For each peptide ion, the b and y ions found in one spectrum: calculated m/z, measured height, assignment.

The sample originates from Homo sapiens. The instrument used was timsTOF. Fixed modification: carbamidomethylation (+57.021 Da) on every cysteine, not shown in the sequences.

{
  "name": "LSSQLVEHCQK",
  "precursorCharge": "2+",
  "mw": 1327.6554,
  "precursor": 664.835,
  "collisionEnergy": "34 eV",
  "MZ": [416.214,800.372,529.298,288.155,1041.515],
  "relInt": [100,87,63,46,41],
  "ion": ["b4","y6","b5","b3","y8"]
}

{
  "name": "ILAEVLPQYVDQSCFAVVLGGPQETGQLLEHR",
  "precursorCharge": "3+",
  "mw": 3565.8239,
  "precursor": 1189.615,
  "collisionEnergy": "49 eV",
  "MZ": [767.902,1464.719,1221.098,1099.555,817.436,427.255,526.324,711.360,953.516,298.213,312.178,639.408,902.489,227.175,1027.582,441.220,1521.261,1635.317,866.971,1534.797,682.849,554.305,1163.584,736.460,1352.163,1126.651],
  "relInt": [100,58,57,54,53,48,44,44,43,41,39,36,36,34,33,30,29,28,27,25,22,21,20,19,18,16],
  "ion": ["y14++","y26++","y22++","y20++","y15++","b4","b5","y13++","y8","b3","y2","b6","y17++","b2","b9","y3","y27++","y29++","y16++","y14","y12++","y4","y21++","b7","y24++","b10"]
}

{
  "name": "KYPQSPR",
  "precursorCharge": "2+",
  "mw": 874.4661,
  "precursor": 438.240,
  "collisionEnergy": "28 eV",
  "MZ": [584.315,389.218,292.166,747.378,272.172,359.204,487.262],
  "relInt": [100,26,18,17,17,15,10],
  "ion": ["y5","b3","b2","y6","y2","y3","y4"]
}

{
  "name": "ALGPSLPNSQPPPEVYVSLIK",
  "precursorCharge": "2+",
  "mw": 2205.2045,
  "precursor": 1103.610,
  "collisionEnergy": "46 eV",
  "MZ": [460.313,539.319,1062.558,965.505,1241.714,426.235,242.150,1667.900,1369.773,1456.805,1144.661,559.381],
  "relInt": [100,55,48,48,48,44,31,26,25,23,20,18],
  "ion": ["y4","b6","b11","b10","y11","b5","b3","y15","y12","y13","y10","y5"]
}

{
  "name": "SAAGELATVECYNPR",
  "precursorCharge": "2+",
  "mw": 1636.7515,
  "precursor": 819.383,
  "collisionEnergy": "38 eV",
  "MZ": [272.172,386.215,1222.589,287.135,416.178,529.262,549.278,1038.467,1479.690,600.299,929.457,1109.504,701.346,800.415,1408.653,1351.631,838.351,937.420],
  "relInt": [100,82,76,68,66,58,55,55,54,50,45,45,40,40,37,31,26,24],
  "ion": ["y2","y3","y10","b4","b5","b6","y4","y8","y13","b7","b10","y9","b8","b9","y12","y11","y6","y7"]
}

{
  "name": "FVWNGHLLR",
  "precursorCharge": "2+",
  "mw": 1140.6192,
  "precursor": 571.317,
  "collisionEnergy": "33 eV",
  "MZ": [895.490,709.410,401.287,538.346,433.223,288.203,247.144,994.558,595.367,547.266,741.347],
  "relInt": [100,50,31,22,20,18,15,14,14,8,6],
  "ion": ["y7","y6","y3","y4","b3","y2","b2","y8","y5","b4","b6"]
}

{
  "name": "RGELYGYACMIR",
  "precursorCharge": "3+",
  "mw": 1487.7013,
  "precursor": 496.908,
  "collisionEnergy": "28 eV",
  "MZ": [676.341,650.311,419.243,579.274,456.257,813.375,1033.459,839.405,288.203,455.725,910.442,343.172,619.320,870.396,1070.472],
  "relInt": [100,76,70,55,45,30,29,28,24,21,21,20,17,16,12],
  "ion": ["b6","y5","y3","y4","b4","y6","y8","b7","y2","b8++","b8","b3","b5","y7","b9"]
}

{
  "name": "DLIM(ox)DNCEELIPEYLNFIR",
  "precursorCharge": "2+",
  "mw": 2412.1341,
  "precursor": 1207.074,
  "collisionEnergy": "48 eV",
  "MZ": [1051.557,549.314,435.271,1007.381,342.202,1164.641,878.338,1277.725,662.398,1406.768,1535.810,825.462,1136.423,1249.508,1362.592,954.504],
  "relInt": [100,32,29,29,23,22,20,17,15,14,13,12,12,11,10,10],
  "ion": ["y8","y4","y3","b8","b3","y9","b7","y10","y5","y11","y12","y6","b9","b10","b11","y7"]
}

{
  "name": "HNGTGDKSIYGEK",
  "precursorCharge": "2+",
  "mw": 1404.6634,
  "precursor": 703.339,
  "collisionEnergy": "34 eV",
  "MZ": [276.155,1268.612,1154.569,797.354,710.322,333.177,609.324,496.240,910.438,1097.547,1259.565,696.356,1073.501],
  "relInt": [100,88,87,78,58,50,43,38,38,37,37,35,25],
  "ion": ["y2","y12","y11","b8","b7","y3","y5","y4","b9","y10","b12","y6","b10"]
}

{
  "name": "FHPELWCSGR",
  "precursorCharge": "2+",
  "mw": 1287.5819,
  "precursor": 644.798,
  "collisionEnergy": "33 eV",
  "MZ": [1004.462,665.282,479.203,285.135,624.314,778.366],
  "relInt": [100,91,70,66,35,29],
  "ion": ["y8","y5","y4","b2","b5","y6"]
}

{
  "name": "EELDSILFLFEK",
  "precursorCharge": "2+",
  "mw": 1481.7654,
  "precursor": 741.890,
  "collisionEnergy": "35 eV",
  "MZ": [909.544,487.203,423.224,536.308,683.376,796.460,1224.688,996.576,1111.603,800.404],
  "relInt": [100,66,54,35,33,28,26,25,24,20],
  "ion": ["y7","b4","y3","y4","y5","y6","y10","y8","y9","b7"]
}